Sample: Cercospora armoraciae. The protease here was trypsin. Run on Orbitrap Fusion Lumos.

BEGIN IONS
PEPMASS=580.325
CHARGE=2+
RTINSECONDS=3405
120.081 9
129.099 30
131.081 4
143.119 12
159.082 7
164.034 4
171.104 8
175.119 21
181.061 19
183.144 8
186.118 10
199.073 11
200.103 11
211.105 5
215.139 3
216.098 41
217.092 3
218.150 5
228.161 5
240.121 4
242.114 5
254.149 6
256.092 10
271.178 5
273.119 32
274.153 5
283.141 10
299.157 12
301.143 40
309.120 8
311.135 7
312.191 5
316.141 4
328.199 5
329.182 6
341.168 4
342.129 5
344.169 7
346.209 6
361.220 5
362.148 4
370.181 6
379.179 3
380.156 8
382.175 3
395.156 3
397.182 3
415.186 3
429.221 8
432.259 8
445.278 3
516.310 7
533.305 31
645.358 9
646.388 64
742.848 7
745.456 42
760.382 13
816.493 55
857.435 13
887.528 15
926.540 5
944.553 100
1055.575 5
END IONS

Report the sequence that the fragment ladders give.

The neutral mass calculated from the precursor m/z 580.325 and charge 2+ is 1158.635 Da.

We read the y series from the C-terminus, starting from water plus a proton (19.018):
y1 175.119: +156.101 = R
y3 361.220: +186.101 = perhaps S + V (order unknown)
y4 432.259: +71.039 = A
y5 533.305: +101.046 = T
y6 646.388: +113.083 = L/I
y7 745.456: +99.068 = V
y8 816.493: +71.037 = A
y9 887.528: +71.035 = A
y10 944.553: +57.025 = G
Difference between MH+ and the last y ion: 215.09 = perhaps N + T, or Q + S (order unknown)

b ions: N-terminus first, starting mass one proton (1.007):
b2 216.098: +215.091 = perhaps N + T, or Q + S (order unknown)
b3 273.119: +57.021 = G

Together the steps give [215.091 Da]GAAVLTA[186.101 Da]R, with each open stretch written as its mass. Mass does not tell L from I, so L stands for either.

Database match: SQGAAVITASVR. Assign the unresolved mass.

215.091 = SQ (calculated 215.091)
186.101 = SV (calculated 186.100)
The whole peptide comes to 1158.636 Da, against 1158.635 measured.

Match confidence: 99%
Interpreted peaks:
175.119  y1
199.073  b2-NH3
200.103  int GAA
215.139  int IT
216.098  b2
256.092  b3-NH3
273.119  b3
361.220  y3
397.182  b5-H2O
432.259  y4
533.305  y5
646.388  y6
745.456  y7
816.493  y8
887.528  y9
926.540  y10-H2O
944.553  y10
1055.575  y11-NH3